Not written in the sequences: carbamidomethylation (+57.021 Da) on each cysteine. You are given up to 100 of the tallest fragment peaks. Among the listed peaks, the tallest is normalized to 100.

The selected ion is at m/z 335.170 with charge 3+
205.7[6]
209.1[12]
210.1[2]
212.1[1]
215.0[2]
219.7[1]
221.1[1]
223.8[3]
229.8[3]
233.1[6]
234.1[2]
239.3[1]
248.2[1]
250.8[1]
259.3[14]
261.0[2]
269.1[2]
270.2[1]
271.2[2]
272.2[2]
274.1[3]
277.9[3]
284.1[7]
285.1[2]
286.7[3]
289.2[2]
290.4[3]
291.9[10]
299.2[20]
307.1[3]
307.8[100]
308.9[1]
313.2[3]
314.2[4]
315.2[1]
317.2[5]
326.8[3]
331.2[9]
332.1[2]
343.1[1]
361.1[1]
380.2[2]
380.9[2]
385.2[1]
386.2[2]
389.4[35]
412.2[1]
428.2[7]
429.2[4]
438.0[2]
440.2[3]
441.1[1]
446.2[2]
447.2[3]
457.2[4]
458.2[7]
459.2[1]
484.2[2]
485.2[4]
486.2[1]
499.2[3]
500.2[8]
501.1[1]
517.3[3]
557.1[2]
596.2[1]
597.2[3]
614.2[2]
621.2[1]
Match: EPYPADRR (confidence 99%)
Modified residues: none; Formula: C43H66N14O14; Theoretical neutral mass: 1002.4883 Da; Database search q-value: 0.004; Neutral mass: 1002.488 Da; Residues whose order the peaks leave open: E1-P2, A5-D6
Peak labels:
mz,ion
331.2,y2+
517.3,y4+
259.3,y4++
307.8,y5++
389.4,y6++
500.2,y4-NH3+
209.1,b2-H2O+
501.1,y4-NH3+ isotope

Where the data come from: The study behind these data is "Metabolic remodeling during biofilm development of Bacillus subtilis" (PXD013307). Organism(s): Bacillus subtilis subsp. subtilis NCIB 3610 = ATCC 6051 = DSM 10. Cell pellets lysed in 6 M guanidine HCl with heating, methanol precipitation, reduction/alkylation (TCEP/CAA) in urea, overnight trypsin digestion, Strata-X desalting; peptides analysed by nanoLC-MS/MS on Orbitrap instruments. Recorded for this sample: strain: NCIB 3610; material: pellicle biofilm cells; time: 28 h. Protease: trypsin. Tandem mass spectra were obtained by HCD. Fragment tolerance: 0.5 m/z.